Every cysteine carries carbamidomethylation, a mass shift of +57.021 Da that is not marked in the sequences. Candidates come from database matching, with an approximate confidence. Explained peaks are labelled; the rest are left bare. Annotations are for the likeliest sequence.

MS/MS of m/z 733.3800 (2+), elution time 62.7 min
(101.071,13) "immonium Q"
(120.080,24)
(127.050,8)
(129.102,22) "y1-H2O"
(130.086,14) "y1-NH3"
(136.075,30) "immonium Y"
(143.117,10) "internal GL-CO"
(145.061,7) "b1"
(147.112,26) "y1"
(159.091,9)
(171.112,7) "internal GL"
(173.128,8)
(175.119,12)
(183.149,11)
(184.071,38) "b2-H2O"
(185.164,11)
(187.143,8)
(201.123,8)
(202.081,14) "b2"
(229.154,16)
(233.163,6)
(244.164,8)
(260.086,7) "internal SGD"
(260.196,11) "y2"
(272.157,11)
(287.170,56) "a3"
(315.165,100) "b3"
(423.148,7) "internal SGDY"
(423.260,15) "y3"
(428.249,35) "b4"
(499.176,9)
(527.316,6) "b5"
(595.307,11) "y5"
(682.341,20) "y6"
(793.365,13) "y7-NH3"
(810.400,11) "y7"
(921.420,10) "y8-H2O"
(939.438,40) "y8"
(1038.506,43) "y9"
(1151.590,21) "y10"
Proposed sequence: [+43.0058]-TGLLVEQSGDYIK
Estimated confidence: good, 90%
Other candidates: nothing close
Monoisotopic mass: 1464.7460 Da
Mass error: -0.4 ppm
Matched intensity: 80%
Cleavages seen: 11 of 12
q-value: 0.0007
Source protein: Mucin-5B (MUC5B, Q9HC84)
Position in protein: 162-174
Taxon: Homo sapiens
Measured neutral mass: 1464.745 Da

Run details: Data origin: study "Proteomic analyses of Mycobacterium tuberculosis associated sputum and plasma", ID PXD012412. Organisms in this study: Mycobacterium tuberculosis and Homo sapiens. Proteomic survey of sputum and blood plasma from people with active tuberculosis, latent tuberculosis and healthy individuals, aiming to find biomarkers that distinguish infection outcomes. Recorded for this sample: extract: FASP tryptic digest. Cleaved with trypsin. Fragment spectra were generated by HCD and measured on Q Exactive.